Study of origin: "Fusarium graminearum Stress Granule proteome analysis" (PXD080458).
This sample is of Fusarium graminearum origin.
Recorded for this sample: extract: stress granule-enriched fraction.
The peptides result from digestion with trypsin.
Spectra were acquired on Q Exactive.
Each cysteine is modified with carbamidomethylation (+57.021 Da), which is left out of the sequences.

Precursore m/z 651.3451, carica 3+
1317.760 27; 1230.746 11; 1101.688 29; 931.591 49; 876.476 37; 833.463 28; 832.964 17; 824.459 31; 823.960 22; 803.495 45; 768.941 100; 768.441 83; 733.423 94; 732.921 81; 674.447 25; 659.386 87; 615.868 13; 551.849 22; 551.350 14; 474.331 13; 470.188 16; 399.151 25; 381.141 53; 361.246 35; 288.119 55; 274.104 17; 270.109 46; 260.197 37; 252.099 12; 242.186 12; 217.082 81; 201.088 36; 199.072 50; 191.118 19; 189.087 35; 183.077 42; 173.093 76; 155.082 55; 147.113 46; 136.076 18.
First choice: EASEAFSEGLKESLLTLK [almost certain, 99%]
Mods: none
Chemical formula: C86H142N20O31
Calculated mass: 1951.0150 Da
Precursor mass error: -0.8 ppm
Share of listed intensity explained: 89%
Backbone bonds with an ion: 14 of 17
Measured neutral mass: 1951.013 Da
Order not shown by the fragments: E1-A2, G9-L10, S13-L14
Matched peaks: 147.113 (y1) | 173.093 (a2) | 183.077 (b2-H2O) | 189.087 (internal-SE-CO) | 199.072 (internal-SE-H2O) | 201.088 (b2) | 217.082 (internal-SE) | 242.186 (y2-H2O) | 260.197 (y2) | 270.109 (b3-H2O) | 274.104 (internal-SEG) | 288.119 (b3) | 361.246 (y3) | 399.151 (b4-H2O) | 470.188 (b5-H2O) | 474.331 (y4) | 551.350 (y10^2) | 615.868 (y11^2) | 659.386 (y12^2) | 674.447 (y6) | 732.921 (y13^2) | 733.423 (y13^2 M+1) | 768.441 (y14^2) | 768.941 (y14^2 M+1) | 803.495 (y7) | 823.960 (y15-H2O^2) | 824.459 (y15-NH3^2) | 832.964 (y15^2) | 833.463 (y15^2 M+1) | 876.476 (y16^2) | 931.591 (y8) | 1101.688 (y10) | 1230.746 (y11) | 1317.760 (y12)